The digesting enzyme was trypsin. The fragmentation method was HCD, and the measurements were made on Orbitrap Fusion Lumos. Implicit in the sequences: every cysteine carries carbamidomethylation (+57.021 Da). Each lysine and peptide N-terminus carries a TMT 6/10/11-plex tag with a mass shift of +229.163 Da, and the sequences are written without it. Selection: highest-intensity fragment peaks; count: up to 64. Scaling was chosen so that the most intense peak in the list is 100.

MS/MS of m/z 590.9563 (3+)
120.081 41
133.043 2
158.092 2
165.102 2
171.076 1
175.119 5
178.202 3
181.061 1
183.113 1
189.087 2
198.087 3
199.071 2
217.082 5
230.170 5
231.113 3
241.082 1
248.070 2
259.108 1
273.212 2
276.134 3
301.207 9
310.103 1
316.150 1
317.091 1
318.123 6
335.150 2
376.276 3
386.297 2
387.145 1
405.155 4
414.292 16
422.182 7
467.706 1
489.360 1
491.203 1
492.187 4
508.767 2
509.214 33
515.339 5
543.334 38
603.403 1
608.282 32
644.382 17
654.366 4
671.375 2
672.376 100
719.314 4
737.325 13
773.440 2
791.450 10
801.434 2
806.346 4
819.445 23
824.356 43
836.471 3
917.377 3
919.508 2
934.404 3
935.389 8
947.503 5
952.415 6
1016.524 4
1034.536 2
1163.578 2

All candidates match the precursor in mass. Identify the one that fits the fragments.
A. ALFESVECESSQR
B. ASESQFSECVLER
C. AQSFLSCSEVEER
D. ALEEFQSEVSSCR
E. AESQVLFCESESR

ALEEFQSEVSSCR (D).

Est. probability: 99%
Assigned peaks: 120.081: imm. F; 133.043: imm. C(cam); 158.092: y1-NH3; 175.119: y1; 189.087: int(SE-CO); 199.071: int(SE-H2O); 217.082: int(SE); 230.170: intact tag; 248.070: int(SC); 273.212: a1; 276.134: int(FQ); 301.207: b1; 316.150: int(SEV); 318.123: y2-NH3; 335.150: y2; 386.297: a2; 405.155: y3-NH3; 414.292: b2; 422.182: y3; 467.706: y8-H2O++; 491.203: y4-H2O; 492.187: y4-NH3; 509.214: y4; 515.339: a3; 543.334: b3; 608.282: y5; 644.382: a4; 654.366: b4-H2O; 672.376: b4; 719.314: y6-H2O; 737.325: y6; 791.450: a5; 801.434: b5-H2O; 806.346: y7-H2O; 819.445: b5; 824.356: y7; 919.508: a6; 934.404: y8-H2O; 935.389: y8-NH3; 947.503: b6; 952.415: y8; 1016.524: b7-H2O; 1034.536: b7; 1163.578: b8